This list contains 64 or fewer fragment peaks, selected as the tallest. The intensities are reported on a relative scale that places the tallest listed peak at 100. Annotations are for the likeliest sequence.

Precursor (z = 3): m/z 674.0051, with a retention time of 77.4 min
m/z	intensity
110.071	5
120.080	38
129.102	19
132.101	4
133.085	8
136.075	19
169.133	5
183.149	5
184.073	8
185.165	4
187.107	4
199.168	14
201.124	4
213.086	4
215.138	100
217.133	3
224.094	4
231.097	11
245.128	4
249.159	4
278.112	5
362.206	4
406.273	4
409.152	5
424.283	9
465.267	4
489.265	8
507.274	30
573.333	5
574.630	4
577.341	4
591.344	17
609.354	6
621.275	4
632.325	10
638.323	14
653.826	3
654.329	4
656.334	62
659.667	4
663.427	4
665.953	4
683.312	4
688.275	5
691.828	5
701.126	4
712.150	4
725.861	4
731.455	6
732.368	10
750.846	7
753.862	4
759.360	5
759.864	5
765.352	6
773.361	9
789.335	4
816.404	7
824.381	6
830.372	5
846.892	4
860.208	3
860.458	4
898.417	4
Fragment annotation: y2 +PV 215.138, y3 +F 362.206, b6 732.368, b7 +K 860.458, b11++ 691.828, b12++ +Y 773.361, b11-NH3++ 683.312, internal YNM 409.152, imm(F) 120.080, imm(Y) 136.075
First choice: LARDFEKNYNMYIFPV - 90%
Modified residues: none
Molecular formula: C95H138N22O25S
Share of listed intensity explained: 33%
Cleavages seen: 6 of 15
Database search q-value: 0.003
Protein: SPARC (SPARC, P09486)
Location: 216-231

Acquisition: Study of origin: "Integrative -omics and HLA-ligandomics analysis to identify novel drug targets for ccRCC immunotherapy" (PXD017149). This one is from Homo sapiens. Recorded for this sample: material: tumor tissue; clinical group: clear cell renal cell carcinoma; extract: HLA class II peptides (Tü39 and L243 immunoprecipitation). Peptides analyzed as is, no protease digest. The peptide ions were fragmented by HCD; the mass spectrometer was LTQ Orbitrap.